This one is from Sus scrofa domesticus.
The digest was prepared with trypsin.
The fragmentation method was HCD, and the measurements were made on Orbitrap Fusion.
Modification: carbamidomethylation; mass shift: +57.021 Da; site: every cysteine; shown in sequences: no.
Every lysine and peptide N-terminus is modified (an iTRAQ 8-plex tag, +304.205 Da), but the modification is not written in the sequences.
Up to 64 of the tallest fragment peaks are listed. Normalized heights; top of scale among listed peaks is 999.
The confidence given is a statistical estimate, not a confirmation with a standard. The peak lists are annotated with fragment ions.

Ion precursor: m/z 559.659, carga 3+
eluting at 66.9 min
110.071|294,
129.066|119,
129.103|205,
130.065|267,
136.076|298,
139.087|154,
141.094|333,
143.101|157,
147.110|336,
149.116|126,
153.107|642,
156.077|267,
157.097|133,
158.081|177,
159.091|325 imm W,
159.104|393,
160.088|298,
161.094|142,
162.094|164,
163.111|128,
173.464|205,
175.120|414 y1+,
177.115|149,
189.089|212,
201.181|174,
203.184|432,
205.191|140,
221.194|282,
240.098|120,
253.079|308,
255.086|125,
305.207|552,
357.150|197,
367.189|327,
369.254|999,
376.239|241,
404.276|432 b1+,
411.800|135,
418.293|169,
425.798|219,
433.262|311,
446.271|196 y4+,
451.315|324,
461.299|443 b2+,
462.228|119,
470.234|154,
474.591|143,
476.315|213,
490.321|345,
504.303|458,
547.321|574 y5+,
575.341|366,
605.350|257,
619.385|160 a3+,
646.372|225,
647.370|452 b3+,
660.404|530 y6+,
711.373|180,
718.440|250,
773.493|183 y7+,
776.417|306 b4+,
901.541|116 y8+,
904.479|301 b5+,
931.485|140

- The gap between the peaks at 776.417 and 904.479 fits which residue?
  The observed gap, 128.062, agrees with the residue mass of glutamine (Q), 128.059.

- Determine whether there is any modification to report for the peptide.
  No.

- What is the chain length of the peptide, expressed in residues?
  Number of residues: 12.

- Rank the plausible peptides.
  1. VGWEQLLTSIAR - confident, 99%

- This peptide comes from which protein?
  Actinin alpha 3 (ACTN3, A0A5G2QU26), residues 732 to 743 (not unique: other genes encoding it, 12).